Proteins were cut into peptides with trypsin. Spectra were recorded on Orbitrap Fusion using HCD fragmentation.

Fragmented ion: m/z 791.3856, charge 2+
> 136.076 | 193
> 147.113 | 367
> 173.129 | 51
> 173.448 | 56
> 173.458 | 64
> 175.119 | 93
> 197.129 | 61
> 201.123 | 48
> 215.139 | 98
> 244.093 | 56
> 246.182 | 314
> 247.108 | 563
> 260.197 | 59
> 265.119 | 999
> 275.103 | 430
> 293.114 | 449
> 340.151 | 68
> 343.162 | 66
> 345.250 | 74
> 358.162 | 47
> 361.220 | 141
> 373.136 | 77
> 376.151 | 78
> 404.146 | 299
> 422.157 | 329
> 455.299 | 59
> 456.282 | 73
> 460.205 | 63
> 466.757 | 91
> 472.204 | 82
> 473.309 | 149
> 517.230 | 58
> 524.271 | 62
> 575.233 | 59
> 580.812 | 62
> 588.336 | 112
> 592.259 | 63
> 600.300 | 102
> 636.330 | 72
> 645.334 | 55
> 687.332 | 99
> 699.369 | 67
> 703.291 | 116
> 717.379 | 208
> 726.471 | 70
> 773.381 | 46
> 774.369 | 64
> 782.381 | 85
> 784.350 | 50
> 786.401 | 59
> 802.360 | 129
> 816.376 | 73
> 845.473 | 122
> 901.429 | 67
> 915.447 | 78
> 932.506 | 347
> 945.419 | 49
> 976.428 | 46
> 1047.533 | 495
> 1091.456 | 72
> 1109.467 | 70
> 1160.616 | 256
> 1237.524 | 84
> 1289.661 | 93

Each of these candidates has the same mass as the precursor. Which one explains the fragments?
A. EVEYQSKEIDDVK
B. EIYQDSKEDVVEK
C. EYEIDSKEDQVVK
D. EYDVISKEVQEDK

Selected: C, EYEIDSKEDQVVK.

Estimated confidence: near certain
Identified fragments: {"imm(Y)": 136.076, "y1": 147.113, "internal DQ": 244.093, "y2": 246.182, "a2": 265.119, "b2-H2O": 275.103, "b2": 293.114, "internal EID-H2O": 340.151, "internal DQV": 343.162, "y3": 345.250, "internal EID": 358.162, "internal EDQ": 373.136, "b3-H2O": 404.146, "b3": 422.157, "y4-H2O": 455.299, "y4-NH3": 456.282, "internal DSKE": 460.205, "y8++": 466.757, "internal EDQV": 472.204, "y4": 473.309, "b4-H2O": 517.230, "y9++": 524.271, "y10++": 580.812, "y5": 588.336, "y11-H2O++": 636.330, "y11++": 645.334, "y6-H2O": 699.369, "y6": 717.379, "prec-H2O++": 782.381, "y7": 845.473, "y8": 932.506, "b8-H2O": 976.428, "y9": 1047.533, "b9-H2O": 1091.456, "b9": 1109.467, "y10": 1160.616, "b10": 1237.524, "y11": 1289.661}